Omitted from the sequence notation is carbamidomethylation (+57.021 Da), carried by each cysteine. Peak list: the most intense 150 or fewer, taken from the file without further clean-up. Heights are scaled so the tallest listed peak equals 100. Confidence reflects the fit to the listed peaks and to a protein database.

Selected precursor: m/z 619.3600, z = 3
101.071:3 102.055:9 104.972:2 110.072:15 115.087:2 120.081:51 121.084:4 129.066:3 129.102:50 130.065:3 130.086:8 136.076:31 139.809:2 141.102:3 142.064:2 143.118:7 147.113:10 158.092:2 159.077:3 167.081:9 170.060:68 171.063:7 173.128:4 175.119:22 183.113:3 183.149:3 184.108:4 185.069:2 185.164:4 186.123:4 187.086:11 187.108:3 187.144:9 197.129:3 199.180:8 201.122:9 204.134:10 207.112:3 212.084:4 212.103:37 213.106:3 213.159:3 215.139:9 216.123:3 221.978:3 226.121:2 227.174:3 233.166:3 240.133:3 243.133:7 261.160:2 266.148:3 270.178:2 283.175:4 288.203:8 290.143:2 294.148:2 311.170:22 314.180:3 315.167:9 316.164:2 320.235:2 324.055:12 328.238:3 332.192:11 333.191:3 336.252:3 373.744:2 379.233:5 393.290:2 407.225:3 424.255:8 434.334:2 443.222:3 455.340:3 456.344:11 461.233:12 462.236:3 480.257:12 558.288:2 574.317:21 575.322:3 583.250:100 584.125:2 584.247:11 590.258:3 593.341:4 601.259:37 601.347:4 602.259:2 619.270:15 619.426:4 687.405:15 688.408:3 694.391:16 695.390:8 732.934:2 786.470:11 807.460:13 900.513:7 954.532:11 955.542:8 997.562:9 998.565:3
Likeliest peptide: [Carbamyl]-AQLYKIVPNVLLEQGK [99%]
Mods: carbamylation on the N-terminus; Chemical formula: C85H142N22O24; Monoisotopic mass: 1855.0567 Da; Explained intensity: 25%; Bond coverage: 9 of 15; From protein: Citrate synthase, mitochondrial (CS, O75390); Position in protein: 378-393; Organism: Homo sapiens; Measured neutral mass: 1855.058 Da
Peak identities: 101.071 = Q immonium, 102.055 = E immonium, 129.102 = y1-18, 130.086 = y1-17, 136.076 = Y immonium, 147.113 = y1, 186.123 = y2-18, 187.108 = y2-17, 204.134 = y2, 314.180 = y3-18, 315.167 = y3-17, 332.192 = y3, 443.222 = y4-18, 461.233 = y4, 462.236 = y4 M+1, 574.317 = y5, 575.322 = y5 M+1, 687.405 = y6, 688.408 = y6 M+1, 786.470 = y7, 900.513 = y8, 997.562 = y9, 998.565 = y9 M+1

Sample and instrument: The sample was obtained from Homo sapiens. Sample details: strain: HUVEC (primary human umbilical vein endothelial cells); material: endothelial cells; treatment: interleukin 1-beta; extract: cytoplasmic fraction; method: Q Exactive, data-dependent acquisition, label-free. Tandem mass spectra were obtained by HCD.